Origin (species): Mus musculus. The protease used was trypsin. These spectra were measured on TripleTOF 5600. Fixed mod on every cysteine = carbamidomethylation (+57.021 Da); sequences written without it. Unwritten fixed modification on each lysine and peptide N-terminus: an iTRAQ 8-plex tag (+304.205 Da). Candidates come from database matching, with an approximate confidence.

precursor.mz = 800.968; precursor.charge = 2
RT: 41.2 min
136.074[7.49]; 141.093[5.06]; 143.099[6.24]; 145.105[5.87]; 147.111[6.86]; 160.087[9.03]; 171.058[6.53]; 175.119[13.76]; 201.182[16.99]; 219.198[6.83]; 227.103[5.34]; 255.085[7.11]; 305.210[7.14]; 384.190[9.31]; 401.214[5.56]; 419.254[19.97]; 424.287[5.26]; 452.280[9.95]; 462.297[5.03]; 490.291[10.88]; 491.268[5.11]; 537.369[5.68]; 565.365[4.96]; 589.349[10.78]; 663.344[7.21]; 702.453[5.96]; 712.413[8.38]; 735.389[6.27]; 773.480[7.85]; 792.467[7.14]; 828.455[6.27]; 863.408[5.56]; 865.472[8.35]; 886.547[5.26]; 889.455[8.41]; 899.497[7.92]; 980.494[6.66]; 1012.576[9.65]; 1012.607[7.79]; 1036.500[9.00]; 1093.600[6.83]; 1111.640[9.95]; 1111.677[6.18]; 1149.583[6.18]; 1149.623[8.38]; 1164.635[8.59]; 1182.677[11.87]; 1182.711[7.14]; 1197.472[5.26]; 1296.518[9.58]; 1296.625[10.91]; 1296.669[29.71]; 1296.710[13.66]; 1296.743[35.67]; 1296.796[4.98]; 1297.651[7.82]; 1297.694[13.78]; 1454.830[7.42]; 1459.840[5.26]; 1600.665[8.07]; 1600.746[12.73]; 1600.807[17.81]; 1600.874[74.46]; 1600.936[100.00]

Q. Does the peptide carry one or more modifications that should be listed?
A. No, none.

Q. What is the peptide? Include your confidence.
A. NAVLAIYTIYR, 99%

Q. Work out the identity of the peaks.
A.
  175.119 y1
  828.455 y6
  899.497 y7
  1012.576 y8
  1111.640 y9
  1182.677 y10
  419.254 b1
  490.291 b2
  589.349 b3
  702.453 b4
  773.480 b5
  462.297 a2
  792.467 precursor-NH3++
  1600.936 precursor
  136.074 imm. Y
  305.210 cleaved tag

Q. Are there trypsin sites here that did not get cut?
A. No.

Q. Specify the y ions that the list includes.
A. y1, y6, y7, y8, y9 and y10.

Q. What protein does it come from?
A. Coatomer subunit beta (Copb1, Q9JIF7), residues 154 to 164.

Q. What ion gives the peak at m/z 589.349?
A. The peak at m/z 589.349 is the ion b3, which here means the first 3 residues (NAV), charge 1+.